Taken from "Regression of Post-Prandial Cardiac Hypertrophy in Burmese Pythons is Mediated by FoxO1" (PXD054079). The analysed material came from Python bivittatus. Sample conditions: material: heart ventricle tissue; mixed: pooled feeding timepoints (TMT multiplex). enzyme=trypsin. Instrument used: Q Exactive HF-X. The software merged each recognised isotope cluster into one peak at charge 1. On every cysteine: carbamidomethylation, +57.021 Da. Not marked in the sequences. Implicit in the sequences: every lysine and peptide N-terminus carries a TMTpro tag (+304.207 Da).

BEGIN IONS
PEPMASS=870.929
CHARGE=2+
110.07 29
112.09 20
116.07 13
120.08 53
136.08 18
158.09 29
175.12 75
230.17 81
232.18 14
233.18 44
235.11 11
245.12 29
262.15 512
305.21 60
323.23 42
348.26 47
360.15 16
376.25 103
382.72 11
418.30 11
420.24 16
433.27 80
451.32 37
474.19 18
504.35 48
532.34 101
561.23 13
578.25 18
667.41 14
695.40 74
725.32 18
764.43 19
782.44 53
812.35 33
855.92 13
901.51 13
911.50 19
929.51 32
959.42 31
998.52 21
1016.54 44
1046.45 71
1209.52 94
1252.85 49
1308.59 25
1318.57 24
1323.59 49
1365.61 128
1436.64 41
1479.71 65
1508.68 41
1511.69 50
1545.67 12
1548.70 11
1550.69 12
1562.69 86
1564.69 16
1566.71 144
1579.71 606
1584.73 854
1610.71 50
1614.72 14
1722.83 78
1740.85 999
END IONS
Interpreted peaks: 112.09 (R-NH3 immonium) | 120.08 (F immonium) | 136.08 (Y immonium) | 158.09 (y1-NH3) | 175.12 (y1) | 245.12 (y2-NH3) | 262.15 (y2) | 305.21 (tag ion) | 348.26 (a1) | 360.15 (y3-NH3) | 376.25 (b1) | 433.27 (b2) | 474.19 (y4-NH3) | 504.35 (a3) | 532.34 (b3) | 561.23 (y5-NH3) | 578.25 (y5) | 667.41 (a4) | 695.40 (b4) | 725.32 (y6) | 764.43 (b5-H2O) | 782.44 (b5) | 812.35 (y7) | 901.51 (a6) | 911.50 (b6-H2O) | 929.51 (b6) | 959.42 (y8) | 998.52 (b7-H2O) | 1016.54 (b7) | 1046.45 (y9) | 1209.52 (y10) | 1308.59 (y11) | 1365.61 (y12) | 1479.71 (b11) | 1740.85 (precursor)
Call: AGVYSFSFSNDSR, 0.99
Modifications: only the fixed ones; Chemical formula: C71[13C]7H114N18[15N]2O25; Theoretical neutral mass: 1739.8440 Da; Share of listed intensity explained: 55%; Bonds covered: 10 of 12; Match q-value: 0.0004; Source protein: Transducin beta-like protein 2 (TBL2, A0A9F2QY12); Organism: Python bivittatus; Neutral mass: 1739.843 Da; Order not shown by the fragments: S9-D11